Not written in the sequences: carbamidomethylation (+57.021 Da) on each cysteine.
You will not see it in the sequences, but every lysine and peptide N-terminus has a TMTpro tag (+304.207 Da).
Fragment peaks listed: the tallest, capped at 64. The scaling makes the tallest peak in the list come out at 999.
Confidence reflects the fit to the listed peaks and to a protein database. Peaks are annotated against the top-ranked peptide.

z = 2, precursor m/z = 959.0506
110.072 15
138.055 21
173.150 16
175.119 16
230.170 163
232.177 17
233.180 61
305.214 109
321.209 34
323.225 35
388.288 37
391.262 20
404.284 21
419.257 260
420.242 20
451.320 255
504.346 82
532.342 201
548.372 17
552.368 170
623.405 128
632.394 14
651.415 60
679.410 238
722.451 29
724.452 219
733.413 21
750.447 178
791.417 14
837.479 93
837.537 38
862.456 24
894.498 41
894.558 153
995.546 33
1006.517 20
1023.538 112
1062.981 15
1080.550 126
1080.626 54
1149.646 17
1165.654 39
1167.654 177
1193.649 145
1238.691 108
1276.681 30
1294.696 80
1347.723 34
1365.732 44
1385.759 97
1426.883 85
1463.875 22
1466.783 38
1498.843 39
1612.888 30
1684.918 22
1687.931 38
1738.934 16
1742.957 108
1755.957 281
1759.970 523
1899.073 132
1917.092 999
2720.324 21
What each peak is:
451.320,y1
552.368,y2
623.405,y3
724.452,y4
837.537,y5
894.558,y6
1080.626,y8
1167.654,y9
1238.691,y10
1385.759,y11
1498.843,y12
419.257,b1
532.342,b2
679.410,b3
750.447,b4
837.479,b5
894.498,b6
1023.538,b7
1193.649,b9
1294.696,b10
1365.732,b11
1466.783,b12
1149.646,y9-H2O
733.413,b4-NH3
1006.517,b7-NH3
1276.681,b10-H2O
1347.723,b11-H2O
391.262,a1
504.346,a2
651.415,a3
722.451,a4
995.546,a7
1165.654,a9
1917.092,p
305.214,tag ion
Putative IDs:
#1 NLFASGEGITATK	0.99
Chemical formula: C73[13C]14H143N17[15N]4O26; Precursor mass error: +0.1 ppm; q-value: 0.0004; Protein: Myomesin-1-like (LOC103061972, A0A9F2QWU4); Residues: 197-209

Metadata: The sample was prepared from Python bivittatus. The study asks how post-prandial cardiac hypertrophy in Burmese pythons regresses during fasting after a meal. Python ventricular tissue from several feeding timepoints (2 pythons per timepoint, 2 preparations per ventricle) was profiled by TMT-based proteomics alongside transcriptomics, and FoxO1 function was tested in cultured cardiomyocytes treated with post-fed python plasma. Sample conditions: material: heart ventricle tissue; mixed: pooled feeding timepoints (TMT multiplex). Digestion: trypsin. Instrument used: Q Exactive HF-X. These are deconvoluted peaks, so an ion of higher charge, the precursor included, can appear at its 1+ m/z.